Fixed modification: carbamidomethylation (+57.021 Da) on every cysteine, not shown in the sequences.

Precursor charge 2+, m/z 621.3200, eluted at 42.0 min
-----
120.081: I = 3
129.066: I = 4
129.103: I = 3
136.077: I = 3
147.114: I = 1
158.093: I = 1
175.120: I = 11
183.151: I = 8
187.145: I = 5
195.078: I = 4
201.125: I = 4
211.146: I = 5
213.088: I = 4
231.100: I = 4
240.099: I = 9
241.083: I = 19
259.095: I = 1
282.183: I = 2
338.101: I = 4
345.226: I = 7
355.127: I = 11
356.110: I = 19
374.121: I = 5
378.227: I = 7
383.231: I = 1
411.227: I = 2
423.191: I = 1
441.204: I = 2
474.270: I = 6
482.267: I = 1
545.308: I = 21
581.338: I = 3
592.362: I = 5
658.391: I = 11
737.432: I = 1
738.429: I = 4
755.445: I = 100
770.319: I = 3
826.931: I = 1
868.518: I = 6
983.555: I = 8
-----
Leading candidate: EQ[Deamidated]DLPLAEAVR [fairly high]
Formula: C53H88N14O20; Bonds covered: 8 of 10; Observed mass: 1240.625 Da; Order taken from the database: E1-Q2, A9-V10
Peak labels: y1 (175.120); y3 (345.226); y4 (474.270); y5 (545.308); y6 (658.391); y7 (755.445); y7++ (378.227); y9 (983.555); b2 (259.095); b3 (374.121); y1-NH3 (158.093); y7-H2O (737.432); b2-H2O (241.083); b3-H2O (356.110); a2 (231.100); internal LP-CO (183.151); internal LP (211.146); internal PLA (282.183); internal PLAE (411.227); internal PLAEA (482.267)

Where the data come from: Organism of origin: Homo sapiens. The sample was digested using trypsin. Fragmentation type: HCD.